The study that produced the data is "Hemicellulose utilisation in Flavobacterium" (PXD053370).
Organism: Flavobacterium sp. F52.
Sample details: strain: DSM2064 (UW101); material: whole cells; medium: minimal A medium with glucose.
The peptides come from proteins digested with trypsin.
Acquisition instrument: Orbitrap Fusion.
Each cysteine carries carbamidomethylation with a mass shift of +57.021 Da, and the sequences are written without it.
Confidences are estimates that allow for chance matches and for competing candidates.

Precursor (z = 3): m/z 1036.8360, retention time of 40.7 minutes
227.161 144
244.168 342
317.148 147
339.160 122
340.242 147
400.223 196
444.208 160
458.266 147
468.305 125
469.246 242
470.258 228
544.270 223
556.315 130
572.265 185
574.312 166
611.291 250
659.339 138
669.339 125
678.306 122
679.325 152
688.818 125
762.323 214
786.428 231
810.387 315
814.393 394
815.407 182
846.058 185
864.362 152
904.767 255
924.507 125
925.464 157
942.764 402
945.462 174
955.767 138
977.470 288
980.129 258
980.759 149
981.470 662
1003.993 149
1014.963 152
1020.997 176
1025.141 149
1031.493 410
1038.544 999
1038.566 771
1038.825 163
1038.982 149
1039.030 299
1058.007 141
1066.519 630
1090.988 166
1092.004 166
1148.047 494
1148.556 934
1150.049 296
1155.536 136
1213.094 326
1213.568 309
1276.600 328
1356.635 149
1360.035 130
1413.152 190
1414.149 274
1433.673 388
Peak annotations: y2+ +PK (244.168) | y4+ +VD (458.266) | y12++ (679.325) | y14++ +YV (810.387) | y17++ +DQV (981.470) | y19++ +GL (1066.519) | y20++ +Y (1148.047) | y22++ +QE (1276.600) | y25++ +DAS (1413.152) | y26+++ +I (980.129) | b5+ (470.258) | b8+ +SQE (814.393) | b9+ +Y (977.470) | y19-NH3++ (1058.007) | y20++ iso1 (1148.556)
Candidates, best first:
* GLIDASQEYGLDQVYVHAFTDGRDVDPK [high, 90%]
Modified residues: none
Formula: C137H206N36O47
Error: +0.8 ppm
Explained intensity: 34%
Cleavages seen: 11 of 27
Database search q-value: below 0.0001
Measured neutral mass: 3107.486 Da
Stretches of unproven order: G1-L2, D4-A5, Q7-E8, G10-L11, D12-V14, Y15-V16, H17-D24, V25-D26, P27-K28